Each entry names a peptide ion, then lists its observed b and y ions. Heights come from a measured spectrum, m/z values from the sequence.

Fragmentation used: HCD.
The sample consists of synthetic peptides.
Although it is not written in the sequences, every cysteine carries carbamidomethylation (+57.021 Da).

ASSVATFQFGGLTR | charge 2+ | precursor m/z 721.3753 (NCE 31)
159.076	5	b2
175.119	17	y1
246.108	8	b3
276.167	6	y2
345.177	13	b4
416.214	4	b5
446.272	6	y4
503.294	26	y5
650.362	38	y6
778.421	44	y7
925.489	51	y8
1026.537	80	y9
1097.574	100	y10
1196.642	4	y11
1283.674	5	y12

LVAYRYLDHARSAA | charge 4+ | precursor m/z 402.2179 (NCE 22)
161.092	1	y2
213.160	5	b2
306.664	4	y6++
364.178	1	y7++
404.225	1	y4
441.558	4	y11+++
465.237	100	y12+++
475.262	2	y5
498.260	65	y13+++
612.321	1	y6
661.834	3	y11++
697.352	4	y12++

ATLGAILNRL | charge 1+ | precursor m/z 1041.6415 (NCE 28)
288.203	12	y2
343.198	12	b4
402.246	16	y3
414.235	55	b5
515.330	14	y4
527.319	59	b6
628.414	10	y5
640.403	22	b7
699.451	9	y6
754.446	13	b8
756.473	12	y7
869.557	11	y8
910.547	100	b9

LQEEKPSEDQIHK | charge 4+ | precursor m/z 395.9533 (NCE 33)
142.589	4	y2++
147.113	50	y1
199.132	3	y3++
242.150	30	b2
263.161	6	y4++
284.172	100	y2
286.143	2	y7+++
318.494	6	y8+++
320.674	12	y5++
361.193	5	y9+++
371.193	6	b3
385.196	2	y6++
397.256	28	y3
428.712	5	y7++
471.232	3	b8++
477.238	47	y8++
478.900	3	b12+++
500.235	2	b4
525.314	16	y4
541.285	11	y9++
605.807	2	y10++
640.341	35	y5
734.357	1	y12++
769.384	16	y6
856.416	31	y7
953.469	27	y8